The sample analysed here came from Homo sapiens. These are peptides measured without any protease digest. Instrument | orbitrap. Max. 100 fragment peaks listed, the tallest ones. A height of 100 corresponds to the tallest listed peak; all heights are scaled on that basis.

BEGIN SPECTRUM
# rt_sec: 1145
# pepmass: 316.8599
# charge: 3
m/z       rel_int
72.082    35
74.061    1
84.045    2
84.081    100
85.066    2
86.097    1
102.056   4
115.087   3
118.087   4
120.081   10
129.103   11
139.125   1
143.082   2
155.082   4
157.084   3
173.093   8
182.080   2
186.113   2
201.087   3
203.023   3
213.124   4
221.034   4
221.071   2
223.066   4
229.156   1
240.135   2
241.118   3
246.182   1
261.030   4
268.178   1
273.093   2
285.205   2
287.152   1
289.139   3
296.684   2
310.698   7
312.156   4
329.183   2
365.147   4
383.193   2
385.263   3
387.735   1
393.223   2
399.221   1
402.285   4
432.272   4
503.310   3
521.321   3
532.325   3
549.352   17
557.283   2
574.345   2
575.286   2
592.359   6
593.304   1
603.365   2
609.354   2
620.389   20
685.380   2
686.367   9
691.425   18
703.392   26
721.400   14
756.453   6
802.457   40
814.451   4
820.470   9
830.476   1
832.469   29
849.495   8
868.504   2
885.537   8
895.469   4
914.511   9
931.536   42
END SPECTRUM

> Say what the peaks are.
y_1 at 118.087 | y_2 at 246.182 | y_3 at 402.285 | y_4 at 549.352 | y_5 at 620.389 | y_5++ at 310.698 | y_6 at 691.425 | y_7 at 820.470 | b_3 at 329.183 | b_6 at 703.392 | y_2-NH3 at 229.156 | y_4-NH3 at 532.325 | y_5-NH3 at 603.365 | y_7-H2O at 802.457 | b_2-H2O at 240.135 | b_2-NH3 at 241.118 | b_3-NH3 at 312.156 | b_4-NH3 at 383.193 | b_6-H2O at 685.380 | b_6-NH3 at 686.367 | int(FRK) at 432.272 | int(AFRK) at 503.310 | Imm-V at 72.082 | Imm-E-H2O at 84.045 | Imm-K-NH3 at 84.081 | Imm-E at 102.056 | Imm-F at 120.081

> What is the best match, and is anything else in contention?
KEAAFRKV (almost certain)

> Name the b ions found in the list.
b3 and b6.

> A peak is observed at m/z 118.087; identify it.
m/z 118.087 = y_1; the last residue (V), charge 1+.

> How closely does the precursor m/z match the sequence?
With a calculated m/z of 316.8590, the error comes to +2.8 ppm.

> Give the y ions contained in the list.
y1, y2, y3, y4, y5, y6 and y7.